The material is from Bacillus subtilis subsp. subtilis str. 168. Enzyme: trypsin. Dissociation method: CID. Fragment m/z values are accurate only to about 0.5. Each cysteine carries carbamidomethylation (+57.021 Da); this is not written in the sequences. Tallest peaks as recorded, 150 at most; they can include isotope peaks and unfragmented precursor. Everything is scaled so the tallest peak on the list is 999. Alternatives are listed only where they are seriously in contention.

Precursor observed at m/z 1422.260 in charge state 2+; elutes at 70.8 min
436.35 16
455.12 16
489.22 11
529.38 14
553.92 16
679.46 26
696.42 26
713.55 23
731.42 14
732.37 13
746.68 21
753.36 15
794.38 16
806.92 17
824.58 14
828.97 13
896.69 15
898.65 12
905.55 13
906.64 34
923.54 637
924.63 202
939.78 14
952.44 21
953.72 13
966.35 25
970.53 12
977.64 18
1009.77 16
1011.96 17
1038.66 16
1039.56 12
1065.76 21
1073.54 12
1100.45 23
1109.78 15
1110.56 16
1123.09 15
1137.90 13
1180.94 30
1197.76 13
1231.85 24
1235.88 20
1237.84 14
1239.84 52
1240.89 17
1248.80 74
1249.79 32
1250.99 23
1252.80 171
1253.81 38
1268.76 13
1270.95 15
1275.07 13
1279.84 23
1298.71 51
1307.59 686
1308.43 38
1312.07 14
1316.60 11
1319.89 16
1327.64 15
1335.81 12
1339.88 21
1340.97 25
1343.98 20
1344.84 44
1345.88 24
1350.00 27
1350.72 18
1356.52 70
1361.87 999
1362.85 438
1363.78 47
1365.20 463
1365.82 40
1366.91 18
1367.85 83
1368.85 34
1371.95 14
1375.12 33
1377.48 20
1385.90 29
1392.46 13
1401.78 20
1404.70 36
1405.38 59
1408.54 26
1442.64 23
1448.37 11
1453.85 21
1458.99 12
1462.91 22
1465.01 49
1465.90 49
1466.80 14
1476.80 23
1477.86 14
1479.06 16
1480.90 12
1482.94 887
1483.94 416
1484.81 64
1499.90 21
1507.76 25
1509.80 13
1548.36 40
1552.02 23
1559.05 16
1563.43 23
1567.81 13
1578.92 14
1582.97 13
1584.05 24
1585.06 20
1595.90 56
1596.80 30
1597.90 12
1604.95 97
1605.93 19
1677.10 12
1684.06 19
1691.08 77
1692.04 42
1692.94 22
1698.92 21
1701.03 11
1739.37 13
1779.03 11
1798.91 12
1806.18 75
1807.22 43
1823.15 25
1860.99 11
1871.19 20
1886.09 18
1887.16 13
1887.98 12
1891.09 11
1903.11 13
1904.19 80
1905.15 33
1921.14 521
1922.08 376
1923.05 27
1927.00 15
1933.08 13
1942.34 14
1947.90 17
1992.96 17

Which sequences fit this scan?
DDLQQIISAVRGADLPIDVQFINFR
P(correct): 0.99
Could also be: none in contention

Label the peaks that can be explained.
y7 923.54 | y10 1248.80 | y11 1361.87 | y14 1604.95 | y23 2+ 1307.59 | y24 2+ 1365.20 | b6 713.55 | b11 1239.84 | b13 1367.85 | b14 1482.94 | b15 1595.90 | b17 1806.18 | b18 1921.14 | y5-NH3 679.46 | y7-NH3 906.64 | y10-NH3 1231.85 | y11-NH3 1344.84 | b10-H2O 1065.76 | b12-NH3 1279.84 | b14-NH3 1465.90 | b18-NH3 1904.19 | b23-H2O 2+ 1252.80 | a13 1339.88 | y7 isotope 924.63 | b11 isotope 1240.89 | y10 isotope 1249.79 | y11-NH3 isotope 1345.88 | y11 isotope 1362.85 | b13 isotope 1368.85 | b14-NH3 isotope 1466.80 | b14 isotope 1483.94 | b15 isotope 1596.80 | y14 isotope 1605.93 | b17 isotope 1807.22 | b18-NH3 isotope 1905.15 | b18 isotope 1922.08